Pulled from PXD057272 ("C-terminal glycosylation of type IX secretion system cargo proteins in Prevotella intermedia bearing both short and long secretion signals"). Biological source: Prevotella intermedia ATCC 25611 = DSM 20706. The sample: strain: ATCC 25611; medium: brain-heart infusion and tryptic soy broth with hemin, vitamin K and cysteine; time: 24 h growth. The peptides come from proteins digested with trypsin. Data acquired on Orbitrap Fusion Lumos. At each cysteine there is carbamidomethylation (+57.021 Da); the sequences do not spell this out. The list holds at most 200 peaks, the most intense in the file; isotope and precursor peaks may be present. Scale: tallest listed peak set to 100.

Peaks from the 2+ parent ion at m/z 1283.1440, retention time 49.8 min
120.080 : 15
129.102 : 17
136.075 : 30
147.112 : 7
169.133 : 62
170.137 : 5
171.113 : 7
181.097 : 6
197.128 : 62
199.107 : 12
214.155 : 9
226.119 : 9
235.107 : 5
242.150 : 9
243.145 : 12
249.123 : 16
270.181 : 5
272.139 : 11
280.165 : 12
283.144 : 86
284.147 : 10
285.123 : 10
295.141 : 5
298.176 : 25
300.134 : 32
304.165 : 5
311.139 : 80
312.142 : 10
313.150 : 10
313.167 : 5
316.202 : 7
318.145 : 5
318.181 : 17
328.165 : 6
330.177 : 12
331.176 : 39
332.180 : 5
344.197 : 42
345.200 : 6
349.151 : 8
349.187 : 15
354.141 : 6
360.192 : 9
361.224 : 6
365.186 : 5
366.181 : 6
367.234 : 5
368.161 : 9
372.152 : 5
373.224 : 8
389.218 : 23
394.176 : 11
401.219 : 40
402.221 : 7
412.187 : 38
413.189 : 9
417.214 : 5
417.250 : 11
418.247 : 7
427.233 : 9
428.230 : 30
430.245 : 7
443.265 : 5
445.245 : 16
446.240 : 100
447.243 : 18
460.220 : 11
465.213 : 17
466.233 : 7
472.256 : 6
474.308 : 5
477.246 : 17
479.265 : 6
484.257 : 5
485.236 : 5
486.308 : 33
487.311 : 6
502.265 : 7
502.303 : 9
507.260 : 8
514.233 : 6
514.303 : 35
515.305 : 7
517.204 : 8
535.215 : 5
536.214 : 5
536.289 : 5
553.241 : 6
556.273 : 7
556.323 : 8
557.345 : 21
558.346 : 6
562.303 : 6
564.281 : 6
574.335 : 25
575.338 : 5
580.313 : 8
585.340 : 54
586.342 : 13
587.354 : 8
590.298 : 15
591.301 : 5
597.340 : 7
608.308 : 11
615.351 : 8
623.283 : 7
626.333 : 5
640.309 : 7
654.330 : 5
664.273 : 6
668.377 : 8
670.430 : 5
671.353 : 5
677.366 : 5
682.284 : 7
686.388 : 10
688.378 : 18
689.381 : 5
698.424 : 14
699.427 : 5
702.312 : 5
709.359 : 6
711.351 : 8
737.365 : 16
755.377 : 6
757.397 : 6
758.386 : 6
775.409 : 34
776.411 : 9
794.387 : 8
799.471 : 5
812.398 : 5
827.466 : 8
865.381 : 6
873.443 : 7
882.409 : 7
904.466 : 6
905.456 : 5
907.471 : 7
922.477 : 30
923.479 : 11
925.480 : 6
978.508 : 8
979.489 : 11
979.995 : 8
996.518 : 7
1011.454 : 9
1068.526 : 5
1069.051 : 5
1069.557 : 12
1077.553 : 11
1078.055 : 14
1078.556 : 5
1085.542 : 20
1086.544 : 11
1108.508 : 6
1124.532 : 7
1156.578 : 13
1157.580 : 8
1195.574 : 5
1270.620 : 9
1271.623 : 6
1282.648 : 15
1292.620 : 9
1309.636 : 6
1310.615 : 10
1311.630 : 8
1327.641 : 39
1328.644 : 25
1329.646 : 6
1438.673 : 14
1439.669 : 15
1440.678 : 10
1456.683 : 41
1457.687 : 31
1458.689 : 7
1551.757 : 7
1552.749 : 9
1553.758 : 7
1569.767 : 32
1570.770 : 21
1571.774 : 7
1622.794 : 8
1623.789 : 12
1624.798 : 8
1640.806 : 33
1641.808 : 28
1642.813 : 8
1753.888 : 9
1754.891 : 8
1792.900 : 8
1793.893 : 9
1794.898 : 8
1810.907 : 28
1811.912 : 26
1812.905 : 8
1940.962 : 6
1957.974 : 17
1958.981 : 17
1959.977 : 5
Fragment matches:
mz,ion
147.112,y1
349.187,y2
446.240,y3
574.335,y4
688.378,y5
775.409,y6
922.477,y7
1085.542,y8
1156.578,y9
1270.620,y10
1327.641,y11
1456.683,y12
1569.767,y13
1640.806,y14
1753.888,y15
1810.907,y16
1957.974,y17
979.489,y17++
1077.553,y19++
311.139,b2
412.187,b3
608.308,b5
755.377,b6
812.398,b7
925.480,b8
996.518,b9
129.102,y1-H2O
331.176,y2-H2O
428.230,y3-H2O
556.323,y4-H2O
671.353,y5-NH3
757.397,y6-H2O
758.386,y6-NH3
904.466,y7-H2O
905.456,y7-NH3
1309.636,y11-H2O
1310.615,y11-NH3
1438.673,y12-H2O
1439.669,y12-NH3
1551.757,y13-H2O
1552.749,y13-NH3
1622.794,y14-H2O
1623.789,y14-NH3
1792.900,y16-H2O
1940.962,y17-NH3
1069.051,y19-NH3++
394.176,b3-H2O
590.298,b5-H2O
737.365,b6-H2O
794.387,b7-H2O
907.471,b8-H2O
978.508,b9-H2O
283.144,a2
580.313,a5
169.133,internal PV-CO
171.113,internal GL
181.097,internal TP-H2O
197.128,internal PV
199.107,internal TP
235.107,internal AY
242.150,internal GLA
243.145,internal NK
249.123,internal FT
272.139,internal PW(ox)-CO
280.165,internal TPV-H2O
298.176,internal TPV
300.134,internal PW(ox)
304.165,internal VFG
318.181,internal FGL
330.177,internal SNK
344.197,internal PVF
349.151,internal NAY
372.152,internal EGNA
389.218,internal FGLA
401.219,internal PVFG
417.250,internal VFGL
427.233,internal SNKP
445.245,internal FTPV
477.246,internal FSNK
514.303,internal PVFGL
585.340,internal PVFGLA
120.080,imm. F
136.075,imm. Y
170.137,internal PV-CO isotope
284.147,a2 isotope
312.142,b2 isotope
332.180,y2-H2O isotope
345.200,internal PVF isotope
402.221,internal PVFG isotope
413.189,b3 isotope
447.243,y3 isotope
515.305,internal PVFGL isotope
575.338,y4 isotope
586.342,internal PVFGLA isotope
591.301,b5-H2O isotope
689.381,y5 isotope
776.411,y6 isotope
923.479,y7 isotope
979.995,y17++ isotope
1069.557,y19-NH3++ isotope
1078.055,y19++ isotope
1078.556,y19++ 2nd isotope
1086.544,y8 isotope
1157.580,y9 isotope
1271.623,y10 isotope
1328.644,y11 isotope
1329.646,y11 2nd isotope
1440.678,y12-NH3 isotope
1457.687,y12 isotope
1458.689,y12 2nd isotope
1553.758,y13-NH3 isotope
1570.770,y13 isotope
1571.774,y13 2nd isotope
1624.798,y14-NH3 isotope
1641.808,y14 isotope
1642.813,y14 2nd isotope
1754.891,y15 isotope
1793.893,y16-H2O isotope
1794.898,y16-H2O 2nd isotope
1811.912,y16 isotope
1812.905,y16 2nd isotope
1958.981,y17 isotope
1959.977,y17 2nd isotope
Match: YFTPVFGLAIEGNAYFSNKPW(ox)K
Confidence: 0.75